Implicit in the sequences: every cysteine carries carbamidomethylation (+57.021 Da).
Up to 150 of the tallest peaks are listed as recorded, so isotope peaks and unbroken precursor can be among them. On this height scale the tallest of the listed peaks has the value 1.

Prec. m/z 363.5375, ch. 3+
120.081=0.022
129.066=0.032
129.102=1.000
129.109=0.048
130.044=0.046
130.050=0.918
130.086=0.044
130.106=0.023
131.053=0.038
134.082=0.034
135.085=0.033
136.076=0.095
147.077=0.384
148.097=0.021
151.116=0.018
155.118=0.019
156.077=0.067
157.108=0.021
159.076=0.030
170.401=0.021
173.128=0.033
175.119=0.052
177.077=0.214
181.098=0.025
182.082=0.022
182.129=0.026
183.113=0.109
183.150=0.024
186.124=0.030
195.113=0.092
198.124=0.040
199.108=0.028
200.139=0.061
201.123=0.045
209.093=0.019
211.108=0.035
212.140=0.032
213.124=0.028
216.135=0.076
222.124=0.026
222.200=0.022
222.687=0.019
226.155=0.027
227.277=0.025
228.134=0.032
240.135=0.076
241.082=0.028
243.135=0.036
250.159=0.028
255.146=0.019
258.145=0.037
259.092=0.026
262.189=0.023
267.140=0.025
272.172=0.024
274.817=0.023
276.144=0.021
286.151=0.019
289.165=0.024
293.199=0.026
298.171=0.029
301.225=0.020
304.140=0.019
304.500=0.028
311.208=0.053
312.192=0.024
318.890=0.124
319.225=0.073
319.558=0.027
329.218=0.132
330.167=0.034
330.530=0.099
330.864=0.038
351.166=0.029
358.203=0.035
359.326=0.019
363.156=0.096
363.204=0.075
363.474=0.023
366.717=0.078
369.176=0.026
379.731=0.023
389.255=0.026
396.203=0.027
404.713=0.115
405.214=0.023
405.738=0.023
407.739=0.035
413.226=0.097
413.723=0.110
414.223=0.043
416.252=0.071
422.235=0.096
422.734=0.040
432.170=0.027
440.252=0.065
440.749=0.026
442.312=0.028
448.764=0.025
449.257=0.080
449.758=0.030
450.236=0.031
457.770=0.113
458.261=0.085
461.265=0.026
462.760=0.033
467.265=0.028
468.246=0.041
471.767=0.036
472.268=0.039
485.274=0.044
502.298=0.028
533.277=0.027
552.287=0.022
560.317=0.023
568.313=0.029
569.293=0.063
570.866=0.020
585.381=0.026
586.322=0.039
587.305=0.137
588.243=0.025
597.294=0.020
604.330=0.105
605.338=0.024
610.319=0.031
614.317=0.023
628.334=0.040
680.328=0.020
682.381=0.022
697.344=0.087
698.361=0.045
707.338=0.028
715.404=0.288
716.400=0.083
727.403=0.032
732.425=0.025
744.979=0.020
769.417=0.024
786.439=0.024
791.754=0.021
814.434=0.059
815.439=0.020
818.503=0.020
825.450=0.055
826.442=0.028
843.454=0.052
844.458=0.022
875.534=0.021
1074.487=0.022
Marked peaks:
y1-H2O 129.066
y1-NH3 130.050
y1-NH3 isotope 131.053
y1 147.077
SL-CO internal 173.128
SL-H2O internal 183.113
b2-H2O 198.124
b2-NH3 199.108
SL internal 201.123
b2 216.135
y2-H2O 228.134
EK-H2O internal 240.135
EE-H2O internal 241.082
LE internal 243.135
EK internal 258.145
EE internal 259.092
a3 301.225
b3-H2O 311.208
b3-NH3 312.192
b3 329.218
SLE internal 330.167
b6^2 358.203
b7-H2O^2 413.226
b7-NH3^2 413.723
b7-NH3^2 isotope 414.223
b7^2 422.235
b7^2 isotope 422.734
b4-H2O 440.252
b4 458.261
b8-H2O^2 462.760
b8^2 471.767
b8^2 isotope 472.268
y4-NH3 485.274
y4 502.298
b5-H2O 569.293
b5 587.305
y5-NH3 614.317
b6 715.404
b7-H2O 825.450
b7 843.454
b7 isotope 844.458
Suggested sequence: KSLEEKQVQ
Posterior probability: 0.99
Theoretical neutral mass: 1087.5873 Da
Error: +3.1 ppm
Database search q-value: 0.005
Protein: Eukaryotic translation initiation factor 3 subunit A (LOC113502878, A0A7E5WI27)
Position in protein: 716-724
Species: Trichoplusia ni
Termini: one end was not made by the enzyme

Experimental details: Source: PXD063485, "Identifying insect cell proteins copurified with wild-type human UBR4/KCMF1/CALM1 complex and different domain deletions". Sample from Trichoplusia ni. Digestion was done with Asp-N. Instrument: Orbitrap Exploris 480; fragmentation: HCD.